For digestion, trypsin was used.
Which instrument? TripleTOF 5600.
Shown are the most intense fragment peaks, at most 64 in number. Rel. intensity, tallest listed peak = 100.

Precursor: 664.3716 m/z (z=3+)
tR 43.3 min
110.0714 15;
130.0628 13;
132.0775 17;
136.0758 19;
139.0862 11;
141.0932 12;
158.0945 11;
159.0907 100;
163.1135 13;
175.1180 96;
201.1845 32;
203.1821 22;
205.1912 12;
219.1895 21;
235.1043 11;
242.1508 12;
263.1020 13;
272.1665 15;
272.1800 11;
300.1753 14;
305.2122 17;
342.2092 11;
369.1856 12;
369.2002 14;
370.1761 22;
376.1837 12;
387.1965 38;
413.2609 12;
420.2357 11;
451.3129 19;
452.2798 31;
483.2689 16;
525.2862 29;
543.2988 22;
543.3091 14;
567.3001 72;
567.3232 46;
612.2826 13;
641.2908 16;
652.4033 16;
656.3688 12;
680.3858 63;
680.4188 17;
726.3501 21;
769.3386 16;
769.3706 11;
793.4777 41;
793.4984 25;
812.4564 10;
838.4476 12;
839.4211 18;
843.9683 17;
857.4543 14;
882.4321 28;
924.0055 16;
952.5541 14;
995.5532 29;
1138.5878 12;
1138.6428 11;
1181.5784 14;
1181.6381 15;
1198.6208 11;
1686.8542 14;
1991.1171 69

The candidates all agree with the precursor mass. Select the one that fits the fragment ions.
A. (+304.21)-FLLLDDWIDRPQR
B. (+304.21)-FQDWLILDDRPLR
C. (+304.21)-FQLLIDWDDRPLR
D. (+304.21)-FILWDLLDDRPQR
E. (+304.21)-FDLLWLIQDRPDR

E - (+304.21)-FDLLWLIQDRPDR. b and y ions that find a matching peak: 2 for A, 2 for B, 2 for C, 2 for D and 9 for E.

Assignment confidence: 0.99
Labelled peaks: {"y1+": 175.1180, "y3+": 387.1965, "y4+": 543.2988, "y9+": 1198.6208, "y10++": 656.3688, "b1+": 452.2798, "b2+": 567.3001, "b3+": 680.3858, "b4+": 793.4777, "y1-NH3+": 158.0945, "y3-H2O+": 369.1856, "y3-NH3+": 370.1761, "y4-H2O+": 525.2862, "y5-NH3+": 641.2908, "y6-NH3+": 769.3706, "y7-NH3+": 882.4321, "y9-NH3+": 1181.5784, "a3+": 652.4033, "int. IQ": 242.1508, "immonium W": 159.0907, "tag ion": 305.2122}